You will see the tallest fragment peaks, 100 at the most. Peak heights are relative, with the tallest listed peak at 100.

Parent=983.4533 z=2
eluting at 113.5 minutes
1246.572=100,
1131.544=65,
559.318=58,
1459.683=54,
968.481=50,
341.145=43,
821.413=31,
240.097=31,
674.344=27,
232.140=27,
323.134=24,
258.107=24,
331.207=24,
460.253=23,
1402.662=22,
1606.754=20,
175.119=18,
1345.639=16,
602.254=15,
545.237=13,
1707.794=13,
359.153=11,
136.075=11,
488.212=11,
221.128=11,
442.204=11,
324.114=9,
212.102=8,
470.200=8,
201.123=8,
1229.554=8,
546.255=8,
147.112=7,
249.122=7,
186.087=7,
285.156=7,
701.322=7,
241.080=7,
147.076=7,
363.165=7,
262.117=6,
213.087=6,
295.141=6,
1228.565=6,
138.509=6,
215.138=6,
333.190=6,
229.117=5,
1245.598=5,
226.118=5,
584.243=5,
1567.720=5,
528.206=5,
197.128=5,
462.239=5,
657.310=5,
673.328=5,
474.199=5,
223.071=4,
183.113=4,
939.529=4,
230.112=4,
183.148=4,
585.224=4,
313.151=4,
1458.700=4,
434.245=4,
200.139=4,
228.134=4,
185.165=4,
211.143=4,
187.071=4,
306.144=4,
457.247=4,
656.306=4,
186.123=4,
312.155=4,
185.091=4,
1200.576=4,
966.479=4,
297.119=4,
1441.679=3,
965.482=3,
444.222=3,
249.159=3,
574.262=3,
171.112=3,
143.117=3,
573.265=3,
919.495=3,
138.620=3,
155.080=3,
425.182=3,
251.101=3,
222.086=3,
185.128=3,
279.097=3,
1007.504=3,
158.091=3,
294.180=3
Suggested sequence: EQTFGGVN(+0.98)YFFDVEVGR with an M+1 precursor
Est. probability: 90%
Alternative assignments: n/a
Modifications: deamidation on N8
Share of listed intensity explained: 73%
Cleavages seen: 15 of 16
From protein: Cystatin-S (CST4, P01036)
Residues: 75-91
Ions assigned: 1246.572 (y10), 1131.544 (y9), 559.318 (y5), 1459.683 (y13), 968.481 (y8), 341.145 (b3-H2O), 821.413 (y7), 240.097 (b2-H2O), 674.344 (y6), 232.140 (y2), 258.107 (b2), 331.207 (y3), 460.253 (y4), 1402.662 (y12), 1606.754 (y14), 175.119 (y1), 1345.639 (y11), 602.254 (b6-H2O), 545.237 (b5-H2O), 1707.794 (y15), 359.153 (b3), 136.075 (imm. Y), 488.212 (b4-H2O), 221.128 (internal TF-CO), 201.123 (internal VE-CO), 1229.554 (y10-NH3), 249.122 (internal TF), 701.322 (b7-H2O), 241.080 (b2-NH3), 363.165 (internal TFGG), 262.117 (internal FGG), 1228.565 (y10-H2O), 229.117 (internal VE), 673.328 (y11^2+), 230.112 (a2), 306.144 (internal TFG), 1441.679 (y13-H2O), 251.101 (internal N(+0.98)Y-CO), 279.097 (internal N(+0.98)Y), 158.091 (y1-NH3)

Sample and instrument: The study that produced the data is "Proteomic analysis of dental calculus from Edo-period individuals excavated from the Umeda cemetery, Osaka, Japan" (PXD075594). Sample origin: Homo sapiens. Sample details: material: dental calculus (archaeological). Proteins were digested with trypsin. The instrument in this experiment was Q Exactive Plus; ions were fragmented by HCD.